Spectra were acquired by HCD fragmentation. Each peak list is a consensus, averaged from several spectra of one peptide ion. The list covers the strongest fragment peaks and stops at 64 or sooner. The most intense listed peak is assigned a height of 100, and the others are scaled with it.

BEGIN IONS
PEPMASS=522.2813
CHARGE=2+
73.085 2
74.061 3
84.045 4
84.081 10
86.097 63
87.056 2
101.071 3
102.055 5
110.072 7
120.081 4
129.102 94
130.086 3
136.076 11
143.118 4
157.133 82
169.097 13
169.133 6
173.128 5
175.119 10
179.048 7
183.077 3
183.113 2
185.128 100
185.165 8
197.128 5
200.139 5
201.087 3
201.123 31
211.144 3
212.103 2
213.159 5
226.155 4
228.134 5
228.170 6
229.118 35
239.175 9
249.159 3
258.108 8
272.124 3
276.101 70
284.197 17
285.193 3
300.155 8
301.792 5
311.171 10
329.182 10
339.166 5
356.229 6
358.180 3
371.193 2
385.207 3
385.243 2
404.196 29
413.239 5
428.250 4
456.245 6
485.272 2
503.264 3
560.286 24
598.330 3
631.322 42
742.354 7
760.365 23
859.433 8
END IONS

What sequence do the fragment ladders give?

The precursor m/z of 522.2813 at charge 2+ translates to a neutral mass of 1042.548 Da.

Start at 19.018 (water plus a proton) and follow the y series from the C-terminus:
y? 179.048: +160.030 = tentatively C + G, order unknown
y? 276.101: +97.053 = P
y? 404.196: +128.095 = K
y? 503.264: +99.068 = V
y? 560.286: +57.022 = G
y? 631.322: +71.036 = A
y? 760.365: +129.043 = E
y? 859.433: +99.068 = V
From the final y ion to the whole peptide (MH+): 184.12 = tentatively A + L/I, order unknown

Start at 1.007 (a proton) and follow the b series from the N-terminus:
b2 185.128: +184.121 = tentatively A + L/I, order unknown
b3 284.197: +99.069 = V
b4 413.239: +129.042 = E

What the steps support is <gap 184.121>VEAGVKP<gap 160.030>; they leave the rest open.

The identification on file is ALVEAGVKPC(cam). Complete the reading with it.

Gap 184.121 -> AL (184.121)
Gap 160.030 -> C(cam) (160.031)
Calculated mass 1042.548 Da; observed 1042.548 Da.

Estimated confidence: high, 99%
Labelled peaks: 185.128 [b2], 157.133 [a2], 276.101 [y2], 86.097 [imm. L/I], 631.322 [y6], 229.118 [internal VE], 201.123 [internal VE-CO], 404.196 [y3], 560.286 [y5], 760.365 [y7], 284.197 [b3], 84.081 [imm. K-NH3], 300.155 [internal VEA], 185.165 [internal LV-CO], 859.433 [y8], 258.108 [internal EAG], 742.354 [y7-H2O], 179.048 [y1], 228.170 [internal VK], 356.229 [internal AGVK], 102.055 [imm. E], 213.159 [internal LV], 413.239 [b4], 228.134 [internal AGV], 84.045 [imm. E-H2O], 226.155 [internal KP], 503.264 [y4], 201.087 [internal EA], 183.077 [internal EA-H2O], 285.193 [internal GVK], 385.243 [a4]